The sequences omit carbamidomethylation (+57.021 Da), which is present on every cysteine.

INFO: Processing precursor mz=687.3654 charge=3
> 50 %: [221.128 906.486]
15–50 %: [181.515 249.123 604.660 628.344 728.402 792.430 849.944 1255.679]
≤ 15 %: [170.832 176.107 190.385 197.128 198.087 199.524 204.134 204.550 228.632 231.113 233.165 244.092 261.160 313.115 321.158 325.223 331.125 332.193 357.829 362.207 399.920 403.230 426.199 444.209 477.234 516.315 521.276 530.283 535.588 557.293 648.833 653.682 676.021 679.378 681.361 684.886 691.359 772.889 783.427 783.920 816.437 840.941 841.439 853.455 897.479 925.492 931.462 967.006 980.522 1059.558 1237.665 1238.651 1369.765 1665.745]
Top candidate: TFLDQSLPVKDHYLAQGK
Estimated probability: 0.99
PTMs: none
Molecular formula: C94H146N24O28
Theoretical neutral mass: 2059.0738 Da
Precursor mass error: +0.3 ppm
Intensity explained: 88%
Bond coverage: 15 of 17
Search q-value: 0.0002
Protein match: adenylate kinase (CHLRE_01g029750v5, A0A2K3E6L7)
Taxon: Chlamydomonas reinhardtii
Marked peaks: a(2)+ (221.13), y(16)++ (906.49), b(2)+ (249.12), y(15)++ (849.94), y(11)++ (628.34), y(11)+ (1255.68), y(14)++ (792.43), y(13)++ (728.40), y(16)+++ (604.66), y(14)-NH3++ (783.92), p-H2O+++ (681.36), y(4)+ (403.23), b(3)+ (362.21), y(15)-NH3++ (841.44), y(12)++ (684.89), y(16)-H2O++ (897.48), y(17)+++ (653.68), y(6)+ (679.38), y(2)+ (204.13), y(9)++ (530.28), y(3)+ (332.19), b(4)+ (477.23), int(DQ) (244.09), y(8)+ (931.46), int(DQS-H2O) (313.12), y(7)+ (816.44), y(9)+ (1059.56), y(14)-H2O++ (783.43), int(DQS) (331.13), y(5)+ (516.32), int(FL-CO) (233.17), b(12)++ (691.36), int(LDQS) (444.21), b(13)++ (772.89), y(11)-NH3+ (1238.65), y(11)-H2O+ (1237.67), int(PV) (197.13), int(PVK) (325.22), int(FL) (261.16), y(15)-H2O++ (840.94), y(9)-H2O++ (521.28), b(2)-H2O+ (231.11)

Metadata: The sample analysed here came from Chlamydomonas reinhardtii. Peptides were produced with trypsin as the protease. MS instrument: Orbitrap Eclipse.